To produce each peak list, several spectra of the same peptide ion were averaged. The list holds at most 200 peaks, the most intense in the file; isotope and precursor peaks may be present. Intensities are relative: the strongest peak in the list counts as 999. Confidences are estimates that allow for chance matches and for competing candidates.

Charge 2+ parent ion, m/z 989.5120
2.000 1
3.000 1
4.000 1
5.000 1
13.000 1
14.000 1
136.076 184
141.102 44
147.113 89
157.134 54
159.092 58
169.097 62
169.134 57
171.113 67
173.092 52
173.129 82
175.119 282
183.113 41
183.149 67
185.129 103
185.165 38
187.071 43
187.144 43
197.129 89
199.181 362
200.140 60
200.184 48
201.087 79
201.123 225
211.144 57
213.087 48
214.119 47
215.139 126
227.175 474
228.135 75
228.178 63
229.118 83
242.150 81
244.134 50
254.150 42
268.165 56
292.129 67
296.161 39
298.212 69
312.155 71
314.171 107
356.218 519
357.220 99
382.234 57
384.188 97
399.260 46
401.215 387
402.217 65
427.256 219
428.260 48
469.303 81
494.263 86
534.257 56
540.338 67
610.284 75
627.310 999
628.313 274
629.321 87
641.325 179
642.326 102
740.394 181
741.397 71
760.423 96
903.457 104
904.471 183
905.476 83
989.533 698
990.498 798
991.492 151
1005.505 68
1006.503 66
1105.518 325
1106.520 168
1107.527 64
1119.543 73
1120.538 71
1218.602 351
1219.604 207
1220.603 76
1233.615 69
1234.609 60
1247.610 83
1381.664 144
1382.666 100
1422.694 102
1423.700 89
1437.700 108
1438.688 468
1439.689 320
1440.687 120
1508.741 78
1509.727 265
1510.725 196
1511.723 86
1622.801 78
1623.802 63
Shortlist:
1) ILELAGF[Oxidation]LDSYIPEPER - confident
PTMs: oxidation on F7 | Calculated mass: 1977.0095 Da | Stretches of unproven order: D9-S10, P13-E14, P15-E16
Assigned peaks:
136.076  Y immonium
157.134  int. LA-CO
175.119  y_1
183.149  int. IP-CO
185.129  int. LA
199.181  a_2
200.184  a_2 13C
201.123  int. LD-CO
211.144  int. IP
227.175  b_2
228.178  b_2 13C
229.118  int. LD
242.150  int. LAG
292.129  int. AGF[Oxidation]
296.161  int. ELA-H2O
314.171  int. ELA
356.218  b_3
357.220  b_3 13C
384.188  y_3-NH3
401.215  y_3
402.217  y_3 13C
427.256  int. LELA
428.260  int. LELA 13C
469.303  b_4
540.338  b_5
610.284  y_5-NH3
627.310  y_5
628.313  y_5 13C
629.321  y_5 13C2
740.394  y_6
741.397  y_6 13C
760.423  b_7
903.457  y_7
1105.518  y_9
1106.520  y_9 13C
1107.527  y_9 13C2
1218.602  y_10
1219.604  y_10 13C
1220.603  y_10 13C2
1381.664  y_11
1382.666  y_11 13C
1438.688  y_12
1439.689  y_12 13C
1440.687  y_12 13C2
1509.727  y_13
1510.725  y_13 13C
1511.723  y_13 13C2
1622.801  y_14
1623.802  y_14 13C

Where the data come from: The sample was prepared from Escherichia coli. Fragmentation: HCD.